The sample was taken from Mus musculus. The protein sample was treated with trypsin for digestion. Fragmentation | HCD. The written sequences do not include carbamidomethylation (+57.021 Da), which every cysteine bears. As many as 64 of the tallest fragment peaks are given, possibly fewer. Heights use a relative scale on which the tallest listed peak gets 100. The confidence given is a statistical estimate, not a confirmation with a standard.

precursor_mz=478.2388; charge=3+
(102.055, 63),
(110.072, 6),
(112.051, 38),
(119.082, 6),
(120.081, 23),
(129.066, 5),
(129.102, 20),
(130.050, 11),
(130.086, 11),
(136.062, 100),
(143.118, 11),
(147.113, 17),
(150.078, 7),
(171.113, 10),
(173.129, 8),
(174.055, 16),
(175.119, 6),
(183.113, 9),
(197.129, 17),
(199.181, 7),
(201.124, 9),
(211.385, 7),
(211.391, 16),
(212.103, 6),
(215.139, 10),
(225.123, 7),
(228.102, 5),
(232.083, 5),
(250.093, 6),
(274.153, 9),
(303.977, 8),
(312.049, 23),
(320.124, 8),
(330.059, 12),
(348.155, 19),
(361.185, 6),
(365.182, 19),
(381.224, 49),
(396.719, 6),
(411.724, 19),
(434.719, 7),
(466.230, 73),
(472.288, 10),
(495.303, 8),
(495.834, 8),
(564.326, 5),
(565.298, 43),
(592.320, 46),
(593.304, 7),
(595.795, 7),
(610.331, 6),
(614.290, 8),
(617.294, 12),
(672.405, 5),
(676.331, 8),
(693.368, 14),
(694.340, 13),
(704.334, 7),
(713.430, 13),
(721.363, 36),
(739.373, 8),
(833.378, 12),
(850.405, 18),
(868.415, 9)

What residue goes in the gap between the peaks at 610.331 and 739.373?
The observed gap, 129.042, agrees with the residue mass of glutamate (E), 129.043.

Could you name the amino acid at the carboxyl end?
K (lysine).

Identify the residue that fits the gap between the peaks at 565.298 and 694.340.
The gap equals 129.042 and corresponds to glutamate (E), which has a residue mass of 129.043.

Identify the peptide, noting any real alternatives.
ELRPNEEVTW[Dioxidation]K - 90%

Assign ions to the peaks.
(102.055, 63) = a1+,
(110.072, 6) = ?,
(112.051, 38) = ?,
(119.082, 6) = ?,
(120.081, 23) = ?,
(129.066, 5) = ?,
(129.102, 20) = y1-H2O+,
(130.050, 11) = ?,
(130.086, 11) = y1-NH3+,
(136.062, 100) = ?,
(143.118, 11) = ?,
(147.113, 17) = y1+,
(150.078, 7) = ?,
(171.113, 10) = ?,
(173.129, 8) = int VT-CO,
(174.055, 16) = ?,
(175.119, 6) = ?,
(183.113, 9) = int VT-H2O,
(197.129, 17) = ?,
(199.181, 7) = ?,
(201.124, 9) = int VT,
(211.385, 7) = ?,
(211.391, 16) = ?,
(212.103, 6) = int PN,
(215.139, 10) = a2+,
(225.123, 7) = b2-H2O+,
(228.102, 5) = ?,
(232.083, 5) = ?,
(250.093, 6) = ?,
(274.153, 9) = ?,
(303.977, 8) = ?,
(312.049, 23) = ?,
(320.124, 8) = int TW[Dioxidation],
(330.059, 12) = ?,
(348.155, 19) = y2-NH3+,
(361.185, 6) = b6-H2O++,
(365.182, 19) = y2+,
(381.224, 49) = b3-H2O+,
(396.719, 6) = ?,
(411.724, 19) = ?,
(434.719, 7) = ?,
(466.230, 73) = y3+,
(472.288, 10) = ?,
(495.303, 8) = ?,
(495.834, 8) = ?,
(564.326, 5) = ?,
(565.298, 43) = y4+,
(592.320, 46) = b5-H2O+,
(593.304, 7) = b5-NH3+,
(595.795, 7) = y9++,
(610.331, 6) = b5+,
(614.290, 8) = ?,
(617.294, 12) = ?,
(672.405, 5) = ?,
(676.331, 8) = y5-H2O+,
(693.368, 14) = ?,
(694.340, 13) = y5+,
(704.334, 7) = ?,
(713.430, 13) = ?,
(721.363, 36) = b6-H2O+,
(739.373, 8) = b6+,
(833.378, 12) = ?,
(850.405, 18) = b7-H2O+,
(868.415, 9) = b7+